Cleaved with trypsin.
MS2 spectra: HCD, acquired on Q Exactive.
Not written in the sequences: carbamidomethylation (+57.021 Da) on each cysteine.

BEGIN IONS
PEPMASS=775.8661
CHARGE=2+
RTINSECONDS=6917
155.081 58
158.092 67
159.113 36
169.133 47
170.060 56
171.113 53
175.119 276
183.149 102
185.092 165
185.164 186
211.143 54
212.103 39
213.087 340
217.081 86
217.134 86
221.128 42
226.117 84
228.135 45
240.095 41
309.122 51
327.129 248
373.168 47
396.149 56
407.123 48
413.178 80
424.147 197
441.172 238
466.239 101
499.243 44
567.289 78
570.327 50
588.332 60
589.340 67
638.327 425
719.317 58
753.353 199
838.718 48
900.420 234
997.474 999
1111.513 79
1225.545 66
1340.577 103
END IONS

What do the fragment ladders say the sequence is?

The precursor has m/z 775.8661 and charge 2+, which gives a neutral mass of 1549.718 Da.

From the C-terminus, the y series, with water plus one proton (19.018) as its origin:
y1 175.119: +156.101 = R
y? 466.239: +291.120 = a gap that may be Q + Y (this step gives no order)
y? 567.289: +101.050 = T
y? 638.327: +71.038 = A
y? 753.353: +115.026 = D
y? 900.420: +147.067 = F
y? 997.474: +97.054 = P
y? 1111.513: +114.039 = N
y? 1225.545: +114.032 = N
y? 1340.577: +115.032 = D
Delta mass, final y ion to intact peptide (MH+): 210.15 = a gap that may be L/I + P (this step gives no order)

Putting the steps together: (210.15 Da)DNNPFDAT(291.120 Da)R. This is not a full sequence.

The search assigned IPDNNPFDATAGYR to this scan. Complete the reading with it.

IP weighs 210.137, for the gap of 210.15.
AGY weighs 291.122, for the gap of 291.120.
The peptide's calculated mass is 1549.716 Da.

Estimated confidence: 0.99
Peak assignments:
y1 175.119
y4 466.239
y5 567.289
y6 638.327
y7 753.353
y8 900.420
y9 997.474
y9(2+) 499.243
y10 1111.513
y11 1225.545
y12 1340.577
y13(2+) 719.317
b2 211.143
y1-NH3 158.092
a2 183.149
internal PD-CO 185.092
internal NP 212.103
internal PD 213.087
internal PDN 327.129
internal PDNN 441.172